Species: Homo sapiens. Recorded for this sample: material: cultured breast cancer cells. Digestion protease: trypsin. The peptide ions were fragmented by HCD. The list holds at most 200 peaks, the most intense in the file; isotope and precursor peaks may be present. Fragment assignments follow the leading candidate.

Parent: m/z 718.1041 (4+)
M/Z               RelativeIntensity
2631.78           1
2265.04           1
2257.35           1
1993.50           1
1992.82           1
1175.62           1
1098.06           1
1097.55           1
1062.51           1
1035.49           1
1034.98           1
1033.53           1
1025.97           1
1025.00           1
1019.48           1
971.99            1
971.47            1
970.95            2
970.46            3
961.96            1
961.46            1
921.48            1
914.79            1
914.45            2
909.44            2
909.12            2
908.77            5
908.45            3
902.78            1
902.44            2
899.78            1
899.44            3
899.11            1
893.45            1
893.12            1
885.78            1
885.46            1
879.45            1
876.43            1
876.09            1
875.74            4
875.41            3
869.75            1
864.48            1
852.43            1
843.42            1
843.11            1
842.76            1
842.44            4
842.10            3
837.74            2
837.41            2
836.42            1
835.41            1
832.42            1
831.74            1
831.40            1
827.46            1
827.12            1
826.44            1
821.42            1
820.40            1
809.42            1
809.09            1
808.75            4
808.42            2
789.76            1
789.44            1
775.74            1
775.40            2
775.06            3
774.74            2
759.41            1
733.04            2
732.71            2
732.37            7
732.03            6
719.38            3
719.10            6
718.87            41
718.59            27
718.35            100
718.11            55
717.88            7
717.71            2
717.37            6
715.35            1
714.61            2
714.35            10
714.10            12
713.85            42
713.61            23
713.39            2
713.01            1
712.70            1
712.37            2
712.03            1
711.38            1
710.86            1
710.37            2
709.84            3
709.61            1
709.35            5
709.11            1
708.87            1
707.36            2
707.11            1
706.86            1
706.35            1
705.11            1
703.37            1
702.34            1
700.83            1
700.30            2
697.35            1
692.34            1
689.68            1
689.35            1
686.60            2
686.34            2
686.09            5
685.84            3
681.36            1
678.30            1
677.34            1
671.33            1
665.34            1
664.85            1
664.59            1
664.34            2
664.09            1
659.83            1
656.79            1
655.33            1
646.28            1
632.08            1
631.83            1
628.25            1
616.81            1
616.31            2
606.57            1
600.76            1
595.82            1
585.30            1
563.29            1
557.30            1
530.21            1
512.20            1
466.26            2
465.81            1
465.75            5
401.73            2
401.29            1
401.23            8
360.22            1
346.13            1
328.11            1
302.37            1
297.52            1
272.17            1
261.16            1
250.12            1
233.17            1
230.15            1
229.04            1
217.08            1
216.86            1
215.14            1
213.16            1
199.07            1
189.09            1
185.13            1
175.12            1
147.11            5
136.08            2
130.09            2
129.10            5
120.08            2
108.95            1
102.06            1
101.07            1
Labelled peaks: 102.06 (a1), 129.10 (y1-H2O), 130.09 (y1-NH3), 136.08 (immonium Y), 147.11 (y1), 189.09 (a2), 199.07 (b2-H2O), 217.08 (b2), 230.15 (int(TK)), 328.11 (b3-H2O), 346.13 (b3), 360.22 (y3), 401.23 (y7 2+), 401.73 (y7 2+ iso1), 465.75 (y8 2+), 466.26 (y8 2+ iso1), 530.21 (b5-H2O), 616.31 (y10 2+), 616.81 (y10 2+ iso1), 631.83 (y22 4+), 664.09 (y23 4+), 685.84 (y24 4+), 686.09 (y24 4+ iso1), 686.34 (y24 4+ iso2), 689.35 (y17 3+), 689.68 (y17 3+ iso1), 713.61 (p-H2O 4+), 713.85 (p-NH3 4+), 718.11 (p 4+), 732.03 (y19 3+), 732.37 (y19 3+ iso1), 732.71 (y19 3+ iso2), 733.04 (y19 3+ iso3), 774.74 (y20 3+), 808.42 (y13 2+), 837.41 (b22 3+), 842.10 (y22 3+), 842.44 (y22 3+ iso1), 843.42 (y14-NH3 2+), 875.41 (b23 3+), 875.74 (b23 3+ iso1), 908.45 (b24 3+), 961.46 (b17-H2O 2+), 961.96 (b17-H2O 2+ iso1), 970.46 (b17 2+), 1025.00 (y17-NH3 2+), 1025.97 (b18-H2O 2+), 1033.53 (y17 2+), 1034.98 (b18 2+), 1097.55 (y19 2+), 1098.06 (y19 2+ iso1)
Best candidate: ESETTKGAYSLSIRDWDEIRGDNVK (99%)
Modifications: none; Mass error: -0.6 ppm; Bonds covered: 13 of 24; Protein: Tyrosine-protein kinase Yes (YES1, P07947); Location: 186-210; Protein's organism: Homo sapiens